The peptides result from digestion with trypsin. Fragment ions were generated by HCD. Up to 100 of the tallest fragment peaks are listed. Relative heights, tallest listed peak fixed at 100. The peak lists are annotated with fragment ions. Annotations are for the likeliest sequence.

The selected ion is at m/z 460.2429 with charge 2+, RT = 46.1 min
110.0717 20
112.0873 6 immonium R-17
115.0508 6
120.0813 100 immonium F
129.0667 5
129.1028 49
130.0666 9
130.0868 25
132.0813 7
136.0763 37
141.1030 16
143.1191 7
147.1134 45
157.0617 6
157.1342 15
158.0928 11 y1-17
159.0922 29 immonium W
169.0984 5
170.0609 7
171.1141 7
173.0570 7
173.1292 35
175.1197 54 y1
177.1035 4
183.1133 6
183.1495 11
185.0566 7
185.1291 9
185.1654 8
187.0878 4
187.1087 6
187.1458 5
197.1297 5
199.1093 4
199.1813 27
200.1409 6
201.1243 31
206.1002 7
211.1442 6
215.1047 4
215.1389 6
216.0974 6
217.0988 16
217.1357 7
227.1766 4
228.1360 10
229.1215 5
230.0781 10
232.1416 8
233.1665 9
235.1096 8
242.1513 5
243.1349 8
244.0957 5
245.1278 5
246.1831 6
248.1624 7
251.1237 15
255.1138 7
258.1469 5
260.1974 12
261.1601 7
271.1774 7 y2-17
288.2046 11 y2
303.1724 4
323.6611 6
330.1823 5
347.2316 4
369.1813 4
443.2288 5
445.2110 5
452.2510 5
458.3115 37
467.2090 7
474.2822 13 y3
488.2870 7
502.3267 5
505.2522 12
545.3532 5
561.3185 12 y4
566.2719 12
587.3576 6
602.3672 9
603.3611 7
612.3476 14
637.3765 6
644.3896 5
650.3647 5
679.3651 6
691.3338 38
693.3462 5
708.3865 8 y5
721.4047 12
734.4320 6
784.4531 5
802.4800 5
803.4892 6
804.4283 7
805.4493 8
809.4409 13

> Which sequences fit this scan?
NPFSWIR
How sure: confident, 99%

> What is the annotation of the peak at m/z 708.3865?
m/z 708.3865 is due to y5, that is, the last 5 residues (FSWIR), charge 1+.